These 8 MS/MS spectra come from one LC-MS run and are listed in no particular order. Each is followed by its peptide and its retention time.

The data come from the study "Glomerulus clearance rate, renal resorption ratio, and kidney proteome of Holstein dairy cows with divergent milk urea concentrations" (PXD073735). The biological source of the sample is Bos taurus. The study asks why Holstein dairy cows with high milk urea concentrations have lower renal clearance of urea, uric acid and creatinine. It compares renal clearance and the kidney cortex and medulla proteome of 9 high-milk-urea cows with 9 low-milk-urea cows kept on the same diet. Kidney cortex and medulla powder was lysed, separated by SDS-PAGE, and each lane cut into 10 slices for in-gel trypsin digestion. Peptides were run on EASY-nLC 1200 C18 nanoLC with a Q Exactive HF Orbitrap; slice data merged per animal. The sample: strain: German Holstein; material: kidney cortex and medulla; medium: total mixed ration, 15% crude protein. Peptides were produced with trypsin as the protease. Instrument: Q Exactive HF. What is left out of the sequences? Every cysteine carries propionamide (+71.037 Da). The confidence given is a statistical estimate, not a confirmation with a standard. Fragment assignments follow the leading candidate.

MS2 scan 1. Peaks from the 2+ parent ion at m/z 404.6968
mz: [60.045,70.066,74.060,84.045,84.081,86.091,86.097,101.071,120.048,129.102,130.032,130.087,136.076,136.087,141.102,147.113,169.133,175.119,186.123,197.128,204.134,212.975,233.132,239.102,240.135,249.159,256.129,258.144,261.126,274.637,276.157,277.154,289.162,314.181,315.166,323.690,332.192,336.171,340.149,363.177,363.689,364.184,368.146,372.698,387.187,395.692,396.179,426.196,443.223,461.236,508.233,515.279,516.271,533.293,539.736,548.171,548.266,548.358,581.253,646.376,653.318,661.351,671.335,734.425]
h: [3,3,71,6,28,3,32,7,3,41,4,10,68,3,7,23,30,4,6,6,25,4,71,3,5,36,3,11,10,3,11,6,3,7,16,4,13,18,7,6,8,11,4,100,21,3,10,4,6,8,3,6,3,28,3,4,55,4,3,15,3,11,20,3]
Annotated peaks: [(147.113, "y1"), (204.134, "y2"), (332.192, "y3"), (461.236, "y4"), (548.266, "y5"), (274.637, "y5(2+)"), (661.351, "y6"), (261.126, "b2"), (129.102, "y1-18"), (130.087, "y1-17"), (186.123, "y2-18"), (314.181, "y3-18"), (315.166, "y3-17"), (443.223, "y4-18"), (197.128, "b2-64"), (120.048, "a1"), (233.132, "a2"), (372.698, "p-64(2+)"), (395.692, "p-18(2+)"), (396.179, "p-17(2+)"), (60.045, "imm(S)"), (84.045, "imm(E-18)"), (84.081, "imm(K-17)"), (86.097, "imm(L/I)"), (101.071, "imm(Q)")]
Match: M[Oxidation]LSEQGK
Estimated probability: 0.99
Retention time: 8.2 min

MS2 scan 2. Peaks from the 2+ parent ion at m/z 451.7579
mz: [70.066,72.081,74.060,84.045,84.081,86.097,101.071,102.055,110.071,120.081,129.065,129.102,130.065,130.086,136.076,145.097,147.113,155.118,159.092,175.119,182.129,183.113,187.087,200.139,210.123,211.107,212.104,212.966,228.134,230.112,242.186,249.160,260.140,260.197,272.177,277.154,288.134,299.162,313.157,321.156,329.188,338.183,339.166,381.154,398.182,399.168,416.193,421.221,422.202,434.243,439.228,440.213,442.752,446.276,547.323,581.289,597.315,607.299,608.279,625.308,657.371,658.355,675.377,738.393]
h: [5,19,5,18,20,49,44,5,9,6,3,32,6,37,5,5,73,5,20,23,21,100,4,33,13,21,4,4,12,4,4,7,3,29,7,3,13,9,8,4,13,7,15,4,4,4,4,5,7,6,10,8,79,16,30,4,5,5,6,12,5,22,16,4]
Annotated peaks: [(147.113, "y1"), (260.197, "y2"), (446.276, "y3"), (547.323, "y4"), (675.377, "y5"), (228.134, "b2"), (129.102, "y1-18"), (130.086, "y1-17"), (242.186, "y2-18"), (657.371, "y5-18"), (658.355, "y5-17"), (329.188, "y5-18(2+)"), (210.123, "b2-18"), (211.107, "b2-17"), (338.183, "b3-18"), (339.166, "b3-17"), (439.228, "b4-18"), (440.213, "b4-17"), (625.308, "b5-18"), (738.393, "b6-18"), (101.071, "a1"), (200.139, "a2"), (442.752, "p-18(2+)"), (212.104, "internal-QT-18"), (230.112, "internal-QT"), (260.140, "internal-TW-28"), (288.134, "internal-TW"), (398.182, "internal-QTW-18"), (416.193, "internal-QTW"), (72.081, "imm(V)"), (74.060, "imm(T)"), (84.045, "imm(Q-17)"), (84.081, "imm(K-17)"), (86.097, "imm(L/I)"), (159.092, "imm(W)")]
Match: QVQTWIK
Estimated probability: 0.99
Retention time: 31.2 min

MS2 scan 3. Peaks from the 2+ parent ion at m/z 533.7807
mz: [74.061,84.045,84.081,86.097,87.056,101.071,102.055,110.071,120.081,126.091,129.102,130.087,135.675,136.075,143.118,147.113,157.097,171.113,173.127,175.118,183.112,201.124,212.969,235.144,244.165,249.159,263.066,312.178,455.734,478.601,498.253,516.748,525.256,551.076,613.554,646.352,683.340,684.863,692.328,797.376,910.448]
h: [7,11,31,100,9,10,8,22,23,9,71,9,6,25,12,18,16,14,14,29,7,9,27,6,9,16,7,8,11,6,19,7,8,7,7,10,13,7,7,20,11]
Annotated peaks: [(175.118, "y1"), (312.178, "y2"), (498.253, "y3"), (683.340, "y5"), (797.376, "y6"), (910.448, "y7"), (455.734, "y7(2+)"), (157.097, "b2"), (129.102, "a2"), (86.097, "imm(L/I)"), (87.056, "imm(N)"), (110.071, "imm(H)")]
Match: GVLNNAWHR
Estimated probability: 0.99
Retention time: 27.4 min

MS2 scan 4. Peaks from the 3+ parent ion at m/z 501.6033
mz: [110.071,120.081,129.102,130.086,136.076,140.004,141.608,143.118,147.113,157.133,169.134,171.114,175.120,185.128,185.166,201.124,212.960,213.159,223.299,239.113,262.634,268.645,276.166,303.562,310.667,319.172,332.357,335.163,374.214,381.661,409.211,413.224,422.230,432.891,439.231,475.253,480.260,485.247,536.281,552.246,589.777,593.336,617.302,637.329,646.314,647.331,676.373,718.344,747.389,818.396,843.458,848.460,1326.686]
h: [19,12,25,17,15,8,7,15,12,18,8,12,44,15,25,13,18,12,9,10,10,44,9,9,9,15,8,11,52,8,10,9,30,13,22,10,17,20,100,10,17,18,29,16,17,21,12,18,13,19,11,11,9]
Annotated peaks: [(175.120, "y1"), (276.166, "y2"), (439.231, "y3"), (536.281, "y4"), (268.645, "y4(2+)"), (637.329, "y5"), (319.172, "y5(2+)"), (171.114, "b2"), (480.260, "b5"), (593.336, "b6"), (676.373, "b7-18"), (374.214, "b8-18(2+)"), (848.460, "b9-18"), (475.253, "b10-18(2+)"), (143.118, "a2"), (157.133, "internal-AL-28"), (185.128, "internal-AL"), (201.124, "internal-VT"), (239.113, "internal-TH"), (110.071, "imm(H)"), (136.076, "imm(Y)")]
Match: AVTHALTATTPYTR
Estimated probability: 0.99
Retention time: 28.4 min

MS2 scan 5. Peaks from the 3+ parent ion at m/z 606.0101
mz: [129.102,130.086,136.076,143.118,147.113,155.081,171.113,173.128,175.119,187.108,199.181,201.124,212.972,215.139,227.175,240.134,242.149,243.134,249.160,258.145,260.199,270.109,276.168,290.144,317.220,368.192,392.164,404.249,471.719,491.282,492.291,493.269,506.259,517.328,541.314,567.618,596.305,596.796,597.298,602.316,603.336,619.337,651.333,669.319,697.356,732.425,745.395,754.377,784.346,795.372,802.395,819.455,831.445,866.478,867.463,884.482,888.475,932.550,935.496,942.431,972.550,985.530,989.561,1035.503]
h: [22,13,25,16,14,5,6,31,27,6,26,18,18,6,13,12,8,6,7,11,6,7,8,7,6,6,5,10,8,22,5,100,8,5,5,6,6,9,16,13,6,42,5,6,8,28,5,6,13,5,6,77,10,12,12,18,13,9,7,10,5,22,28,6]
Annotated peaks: [(147.113, "y1"), (260.199, "y2"), (317.220, "y3"), (404.249, "y4"), (491.282, "y5"), (619.337, "y6"), (732.425, "y7"), (819.455, "y8"), (932.550, "y9"), (989.561, "y10"), (884.482, "b8"), (129.102, "y1-18"), (130.086, "y1-17"), (602.316, "y6-17"), (240.134, "b2-17"), (368.192, "b3-17"), (697.356, "b6-17"), (866.478, "b8-18"), (867.463, "b8-17"), (258.145, "internal-SLG")]
Match: QKQLESLGISLQSSGIK
Estimated probability: 0.99
Retention time: 48.9 min

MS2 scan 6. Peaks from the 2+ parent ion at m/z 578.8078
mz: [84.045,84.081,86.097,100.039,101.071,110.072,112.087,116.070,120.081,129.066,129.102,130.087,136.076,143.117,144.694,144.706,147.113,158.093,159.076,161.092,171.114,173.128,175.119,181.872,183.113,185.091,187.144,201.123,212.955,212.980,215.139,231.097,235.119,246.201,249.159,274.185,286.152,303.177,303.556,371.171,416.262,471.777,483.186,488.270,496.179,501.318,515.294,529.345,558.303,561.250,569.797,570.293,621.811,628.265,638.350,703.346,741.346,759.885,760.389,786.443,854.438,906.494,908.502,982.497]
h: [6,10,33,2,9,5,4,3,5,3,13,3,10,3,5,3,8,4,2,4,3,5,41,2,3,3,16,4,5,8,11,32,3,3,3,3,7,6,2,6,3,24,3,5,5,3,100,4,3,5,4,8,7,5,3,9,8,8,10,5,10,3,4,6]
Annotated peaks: [(175.119, "y1"), (303.177, "y2"), (416.262, "y3"), (529.345, "y4"), (786.443, "y6"), (471.777, "y7(2+)"), (100.039, "b1"), (371.171, "b3"), (628.265, "b5"), (741.346, "b6"), (854.438, "b7"), (982.497, "b8"), (158.093, "y1-17"), (286.152, "y2-17"), (483.186, "b4-17"), (569.797, "p-18(2+)"), (570.293, "p-17(2+)"), (84.045, "imm(E-18)"), (86.097, "imm(L/I)"), (101.071, "imm(Q)"), (112.087, "imm(R-17)")]
Match: [Acetyl]-GDREQLLQR
Estimated probability: 0.99
Retention time: 29.8 min

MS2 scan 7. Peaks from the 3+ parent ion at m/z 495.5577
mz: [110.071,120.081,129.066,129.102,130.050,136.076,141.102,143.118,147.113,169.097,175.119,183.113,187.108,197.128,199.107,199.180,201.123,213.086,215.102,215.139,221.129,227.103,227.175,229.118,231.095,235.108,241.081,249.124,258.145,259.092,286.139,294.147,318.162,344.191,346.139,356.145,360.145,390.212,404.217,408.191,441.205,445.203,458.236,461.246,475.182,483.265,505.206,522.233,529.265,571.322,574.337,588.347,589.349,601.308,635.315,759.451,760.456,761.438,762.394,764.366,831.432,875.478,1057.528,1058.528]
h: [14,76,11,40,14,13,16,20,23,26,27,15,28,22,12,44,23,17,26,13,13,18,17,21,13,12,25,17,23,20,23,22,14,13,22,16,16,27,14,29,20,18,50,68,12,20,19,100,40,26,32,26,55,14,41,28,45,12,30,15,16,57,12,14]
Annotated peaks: [(147.113, "y1"), (294.147, "y2"), (408.191, "y3"), (522.233, "y4"), (635.315, "y5"), (318.162, "y5(2+)"), (764.366, "y6"), (215.102, "b2"), (129.102, "y1-18"), (344.191, "y3-64"), (458.236, "y4-64"), (505.206, "y4-17"), (571.322, "y5-64"), (445.203, "b4-18"), (187.108, "a2"), (120.081, "imm(F)")]
Match: VDFTEEEINNM[Oxidation]K
Estimated probability: 0.99
Retention time: 39.4 min

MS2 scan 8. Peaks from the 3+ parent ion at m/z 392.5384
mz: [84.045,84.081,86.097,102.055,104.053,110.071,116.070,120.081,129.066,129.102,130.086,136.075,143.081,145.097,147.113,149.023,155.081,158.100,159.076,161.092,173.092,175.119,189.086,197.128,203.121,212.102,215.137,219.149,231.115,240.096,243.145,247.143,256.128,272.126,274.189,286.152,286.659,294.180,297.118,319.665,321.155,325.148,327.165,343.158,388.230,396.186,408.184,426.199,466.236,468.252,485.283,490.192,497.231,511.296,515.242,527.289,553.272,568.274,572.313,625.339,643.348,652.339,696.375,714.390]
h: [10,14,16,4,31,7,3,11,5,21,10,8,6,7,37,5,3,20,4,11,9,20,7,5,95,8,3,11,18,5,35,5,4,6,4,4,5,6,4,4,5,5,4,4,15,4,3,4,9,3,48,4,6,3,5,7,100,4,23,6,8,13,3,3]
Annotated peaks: [(175.119, "y1"), (274.189, "y2"), (388.230, "y3"), (485.283, "y4"), (243.145, "y4(2+)"), (572.313, "y5"), (286.659, "y5(2+)"), (643.348, "y6"), (714.390, "y7"), (189.086, "b2"), (468.252, "y4-17"), (625.339, "y6-18"), (696.375, "y7-18"), (272.126, "b3-18"), (343.158, "b4-18"), (515.242, "b6-18"), (161.092, "a2"), (256.128, "internal-ASP"), (327.165, "internal-AASP")]
Match: TSTATAASPNVR
Estimated probability: 0.99
Retention time: 13.6 min